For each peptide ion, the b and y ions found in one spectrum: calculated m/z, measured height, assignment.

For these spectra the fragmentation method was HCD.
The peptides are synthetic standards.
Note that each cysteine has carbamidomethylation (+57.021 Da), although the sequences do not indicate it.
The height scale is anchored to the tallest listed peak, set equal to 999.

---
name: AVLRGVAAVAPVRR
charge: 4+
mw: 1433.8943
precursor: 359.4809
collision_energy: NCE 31
mzs: [171.113,175.119,264.174,299.693,349.227,384.576,384.746,420.264,422.270,455.293,497.319,498.309,527.341,596.388,598.378,667.425,738.462]
intensities: [110,180,210,160,120,60,130,190,999,300,100,90,150,30,60,170,50]
ann: ["b2","y1","y4^2","y5^2","y6^2","y11^3","y7^2","y8^2","y12^3","y13^3","b5","y10^2","y4","b6","y5","b7","b8"]

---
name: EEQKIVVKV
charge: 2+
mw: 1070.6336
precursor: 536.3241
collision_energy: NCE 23
mzs: [118.086,246.181,259.092,345.250,364.203,387.151,407.281,444.318,471.803,477.785,515.246,557.402,628.330,685.497,727.398,813.556,826.467,954.562]
intensities: [70,849,190,280,20,100,360,240,180,599,60,190,160,140,360,270,999,60]
ann: ["y1","y2","b2","y3","b6^2","b3","y7^2","y4","y8^2","b8^2","b4","y5","b5","y6","b6","y7","b7","b8"]

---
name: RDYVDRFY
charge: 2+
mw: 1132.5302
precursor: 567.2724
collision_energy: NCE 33
mzs: [182.081,272.135,329.150,403.201,435.199,476.735,485.251,534.267,600.278,649.294,699.346,862.409,977.436]
intensities: [370,410,250,999,170,180,879,410,110,859,190,410,230]
ann: ["y1","b2","y2","b6^2","b3","b7^2","y3","b4","y4","b5","y5","y6","y7"]

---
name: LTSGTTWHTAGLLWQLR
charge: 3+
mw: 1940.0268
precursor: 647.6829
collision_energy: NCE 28
mzs: [175.119,215.139,288.203,416.262,597.841,602.341,690.880,715.425,741.404,791.928,820.439,828.509,863.955,885.531,914.479,956.568,1057.615,1113.532,1194.674]
intensities: [50,240,30,50,80,150,40,100,50,50,140,10,999,130,380,120,160,10,80]
ann: ["y1","b2","y2","y3","y10^2","y4","y11^2","y5","y12^2","y13^2","y14^2","y6","y15^2","y7","y16^2","y8","y9","b11","y10"]

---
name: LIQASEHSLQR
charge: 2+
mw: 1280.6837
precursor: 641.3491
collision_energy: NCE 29
mzs: [175.119,227.175,303.178,320.680,355.234,416.262,426.271,428.717,464.236,503.294,513.303,528.265,584.807,640.353,769.395,779.405,856.427,866.437,927.464,1055.523,1107.579]
intensities: [182,285,104,39,389,39,117,78,169,285,26,856,441,441,234,39,753,26,999,947,39]
ann: ["y1","b2","y2","y5^2","b3","y3","b4","y7^2","y8^2","y4","b5","y9^2","y10^2","y5","y6","b7","y7","b8","y8","y9","b10"]

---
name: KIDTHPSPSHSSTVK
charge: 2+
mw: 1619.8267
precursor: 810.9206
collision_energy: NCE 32
mzs: [147.113,347.229,357.213,434.261,521.293,582.294,595.320,632.818,688.334,690.331,737.868,746.873,779.405,842.437,929.469,1026.521,1163.580,1264.628]
intensities: [90,50,120,60,100,80,569,60,80,180,130,120,100,160,90,999,100,110]
ann: ["y1","y3","b3","y4","y5","y11^2","b5","y12^2","b13^2","y13^2","b14^2","y14^2","b7","y8","y9","y10","y11","y12"]

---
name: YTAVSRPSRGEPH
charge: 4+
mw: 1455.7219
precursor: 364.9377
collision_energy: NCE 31
mzs: [156.077,253.130,265.118,341.509,359.193,374.532,390.193,398.211,431.893,435.224,511.760,538.286,561.294,596.813,779.379]
intensities: [999,390,30,40,20,110,80,569,400,100,160,40,420,300,50]
ann: ["y1","y2","b2","y9^3","b10^3","y10^3","y7^2","y11^3","y12^3","b4","y9^2","b10^2","y10^2","y11^2","y7"]

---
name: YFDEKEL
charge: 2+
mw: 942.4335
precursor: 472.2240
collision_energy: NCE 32
mzs: [132.102,261.145,311.139,389.239,426.166,518.282,555.209,633.309,780.377,812.346]
intensities: [300,40,220,739,70,450,40,999,709,80]
ann: ["y1","y2","b2","y3","b3","y4","b4","y5","y6","b6"]

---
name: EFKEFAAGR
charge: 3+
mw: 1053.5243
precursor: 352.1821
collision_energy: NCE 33
mzs: [152.092,175.119,232.140,277.118,303.178,374.215,405.213,521.283,650.326]
intensities: [20,360,380,10,999,400,50,80,90]
ann: ["y3^2","y1","y2","b2","y3","y4","b3","y5","y6"]

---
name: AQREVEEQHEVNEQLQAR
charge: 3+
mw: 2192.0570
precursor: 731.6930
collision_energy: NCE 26
mzs: [554.263,612.310,618.784,668.318,676.339,725.339,789.861,842.400,858.443,957.511,970.459,1086.554]
intensities: [375,250,999,500,125,250,125,250,500,500,250,250]
ann: ["b9^2","y10^2","b10^2","b11^2","y11^2","b12^2","b13^2","b7","y7","y8","b8","y9"]

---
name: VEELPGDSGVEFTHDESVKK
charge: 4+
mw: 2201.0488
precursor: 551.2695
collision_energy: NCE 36
mzs: [147.113,229.118,275.208,358.161,374.276,421.722,461.308,471.245,472.246,545.780,577.944,590.351,610.301,625.319,659.836,688.346,705.378,731.862,740.346,789.376,817.886,842.437,866.413,884.400,943.484,1090.553,1219.595]
intensities: [330,949,260,999,30,190,100,410,310,250,100,130,400,50,130,260,220,110,40,30,90,220,100,50,220,130,100]
ann: ["y1","b2","y2","b3","y3","y7^2","y4","b4","y8^2","y9^2","y16^3","y5","y10^2","b6","y11^2","y12^2","y6","y13^2","b7","y14^2","y15^2","y7","y16^2","b9","y8","y9","y10"]

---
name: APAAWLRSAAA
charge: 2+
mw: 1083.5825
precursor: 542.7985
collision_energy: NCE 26
mzs: [161.092,169.097,240.134,311.171,319.161,383.722,387.716,427.238,462.756,475.262,497.251,498.275,507.280,588.346,610.335,766.436,774.426,845.463,853.468,916.500,924.505,995.542,1013.553]
intensities: [110,340,340,250,20,20,30,90,300,130,100,340,999,350,40,40,629,500,30,599,140,30,50]
ann: ["y2","b2","b3","b4","y4","b7^2","y7^2","b8^2","b9^2","y5","b5","b10^2","y10^2","y6","b6","b7","y7","y8","b8","y9","b9","b10","y10"]